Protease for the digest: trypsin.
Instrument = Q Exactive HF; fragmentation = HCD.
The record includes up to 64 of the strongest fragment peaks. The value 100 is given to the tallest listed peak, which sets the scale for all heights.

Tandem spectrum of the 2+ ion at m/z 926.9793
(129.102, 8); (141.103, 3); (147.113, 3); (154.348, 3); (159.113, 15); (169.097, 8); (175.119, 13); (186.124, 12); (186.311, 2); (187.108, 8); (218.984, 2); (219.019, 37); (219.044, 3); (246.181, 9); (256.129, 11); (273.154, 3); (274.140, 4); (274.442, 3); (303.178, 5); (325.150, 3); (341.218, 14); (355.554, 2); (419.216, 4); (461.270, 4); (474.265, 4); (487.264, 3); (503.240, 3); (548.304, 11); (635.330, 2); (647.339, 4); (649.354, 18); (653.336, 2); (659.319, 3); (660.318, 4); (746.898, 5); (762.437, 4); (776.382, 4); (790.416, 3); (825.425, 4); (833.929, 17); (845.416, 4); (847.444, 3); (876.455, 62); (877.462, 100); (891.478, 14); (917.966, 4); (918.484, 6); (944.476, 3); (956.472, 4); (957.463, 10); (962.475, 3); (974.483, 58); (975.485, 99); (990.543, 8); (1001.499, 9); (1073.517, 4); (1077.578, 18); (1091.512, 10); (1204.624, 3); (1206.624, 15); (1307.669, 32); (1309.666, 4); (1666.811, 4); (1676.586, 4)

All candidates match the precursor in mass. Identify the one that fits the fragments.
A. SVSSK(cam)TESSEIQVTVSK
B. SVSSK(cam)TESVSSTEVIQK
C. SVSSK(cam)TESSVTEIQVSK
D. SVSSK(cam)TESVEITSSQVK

SVSSK(cam)TESVEITSSQVK, choice D.

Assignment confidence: fairly confident, 90%
Marked peaks:
129.102: y1-18
147.113: y1
159.113: a2
169.097: b2-18
187.108: b2
246.181: y2
256.129: b3-18
274.140: b3
461.270: y4
487.264: y9-17^2
548.304: y5
647.339: b6
649.354: y6
653.336: b12^2
746.898: y13^2
762.437: y7
776.382: b7
790.416: y14^2
833.929: y15^2
891.478: y8
917.966: precursor-18^2
944.476: b9-18
962.475: b9
990.543: y9
1073.517: b10-18
1077.578: y10
1091.512: b10
1206.624: y11
1307.669: y12